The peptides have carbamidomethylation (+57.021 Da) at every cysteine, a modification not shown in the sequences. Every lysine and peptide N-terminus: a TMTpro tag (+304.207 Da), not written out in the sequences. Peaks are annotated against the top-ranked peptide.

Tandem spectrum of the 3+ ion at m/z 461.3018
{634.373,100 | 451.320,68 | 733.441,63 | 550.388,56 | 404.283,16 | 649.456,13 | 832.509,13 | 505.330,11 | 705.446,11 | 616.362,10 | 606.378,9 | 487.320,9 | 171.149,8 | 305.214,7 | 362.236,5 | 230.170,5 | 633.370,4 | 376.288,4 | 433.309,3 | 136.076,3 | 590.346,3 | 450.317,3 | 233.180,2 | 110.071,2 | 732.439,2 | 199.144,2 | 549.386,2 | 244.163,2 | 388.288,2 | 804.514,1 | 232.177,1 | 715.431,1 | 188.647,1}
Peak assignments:
- 634.373: b(3)
- 451.320: y(1)
- 733.441: b(4)
- 550.388: y(2)
- 404.283: b(1)
- 649.456: y(3)
- 832.509: b(5)
- 505.330: b(2)
- 705.446: a(4)
- 616.362: b(3)-H2O
- 606.378: a(3)
- 487.320: b(2)-H2O
- 171.149: internal-VV-CO
- 305.214: whole tag
- 376.288: a(1)
- 433.309: y(1)-H2O
- 199.144: internal-VV
- 804.514: a(5)
- 715.431: b(4)-H2O
Matches: {"VTEVVVK": "confident"}
Modifications: only the fixed ones
Molecular formula: C51[13C]14H114N10[15N]4O17
Mass error: -0.1 ppm
Neutral mass: 1380.884 Da
Order taken from the database: none

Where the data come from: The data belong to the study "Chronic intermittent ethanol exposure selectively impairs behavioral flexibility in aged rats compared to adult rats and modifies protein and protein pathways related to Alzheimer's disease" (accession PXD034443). Taxonomy: Rattus norvegicus. Experimental condition: material: hippocampus; time: aged (70 weeks old at start); tmt mix: ethanol gavage and water gavage rats; fraction: 7. Digestion: trypsin. The mass spectrometer used for acquisition was Q Exactive HF.